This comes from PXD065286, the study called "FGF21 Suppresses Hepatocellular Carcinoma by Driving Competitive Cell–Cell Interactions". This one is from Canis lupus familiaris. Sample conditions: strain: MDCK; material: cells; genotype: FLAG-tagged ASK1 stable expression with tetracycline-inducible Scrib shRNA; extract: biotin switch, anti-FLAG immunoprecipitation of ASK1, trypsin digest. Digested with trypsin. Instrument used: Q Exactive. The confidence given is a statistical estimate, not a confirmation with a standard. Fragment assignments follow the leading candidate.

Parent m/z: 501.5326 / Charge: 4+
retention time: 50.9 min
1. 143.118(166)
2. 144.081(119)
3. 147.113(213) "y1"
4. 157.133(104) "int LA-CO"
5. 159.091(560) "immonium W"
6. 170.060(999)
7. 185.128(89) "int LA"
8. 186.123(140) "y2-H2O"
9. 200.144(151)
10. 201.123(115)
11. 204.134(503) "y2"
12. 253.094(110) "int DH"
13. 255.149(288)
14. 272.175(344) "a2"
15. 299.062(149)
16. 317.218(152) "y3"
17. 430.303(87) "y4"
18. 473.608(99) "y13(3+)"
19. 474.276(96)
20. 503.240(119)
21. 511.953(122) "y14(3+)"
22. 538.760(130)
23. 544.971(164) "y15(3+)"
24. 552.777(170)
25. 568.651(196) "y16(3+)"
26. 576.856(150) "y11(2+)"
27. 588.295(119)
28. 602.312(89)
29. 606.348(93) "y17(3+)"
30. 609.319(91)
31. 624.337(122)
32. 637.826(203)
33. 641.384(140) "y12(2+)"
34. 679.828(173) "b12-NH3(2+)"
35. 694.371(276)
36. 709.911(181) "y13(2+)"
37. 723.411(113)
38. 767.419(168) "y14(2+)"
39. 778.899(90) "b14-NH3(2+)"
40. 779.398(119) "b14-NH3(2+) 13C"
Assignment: WLAVDHEGVRPDVVLLGK
Match confidence: 99%
Molecular formula: C92H147N25O25
Monoisotopic mass: 2002.1000 Da
Precursor error: +0.6 ppm
Matched intensity: 53%
Bond coverage: 11 of 17
Order not shown by the fragments: G8-V14